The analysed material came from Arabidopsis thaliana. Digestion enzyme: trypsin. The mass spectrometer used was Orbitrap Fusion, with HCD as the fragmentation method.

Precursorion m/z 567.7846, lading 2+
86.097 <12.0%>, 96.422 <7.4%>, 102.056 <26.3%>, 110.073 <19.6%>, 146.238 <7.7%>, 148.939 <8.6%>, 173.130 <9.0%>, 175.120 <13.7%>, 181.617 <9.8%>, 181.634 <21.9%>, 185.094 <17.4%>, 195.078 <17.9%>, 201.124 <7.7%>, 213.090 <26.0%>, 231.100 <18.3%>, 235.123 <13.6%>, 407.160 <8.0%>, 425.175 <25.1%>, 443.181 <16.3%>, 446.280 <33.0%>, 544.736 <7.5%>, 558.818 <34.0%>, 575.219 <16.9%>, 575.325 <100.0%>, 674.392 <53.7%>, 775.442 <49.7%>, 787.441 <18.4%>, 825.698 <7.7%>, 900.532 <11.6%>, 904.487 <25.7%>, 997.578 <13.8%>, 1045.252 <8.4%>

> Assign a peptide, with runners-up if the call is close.
ETETVESAIR [secure]

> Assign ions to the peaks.
86.097 → L/I immonium
102.056 → a1+
175.120 → y1+
213.090 → b2-H2O+
231.100 → b2+
443.181 → b4-H2O+
446.280 → y4+
575.325 → y5+
674.392 → y6+
775.442 → y7+
904.487 → y8+

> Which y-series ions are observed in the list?
y1, y4, y5, y6, y7 and y8.

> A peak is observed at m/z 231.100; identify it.
The peak at m/z 231.100 is the ion b2+, which here means the first 2 residues (ET), charge 1+.

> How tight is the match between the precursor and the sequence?
Referenced to the computed m/z of 567.7855, the error is -1.6 ppm.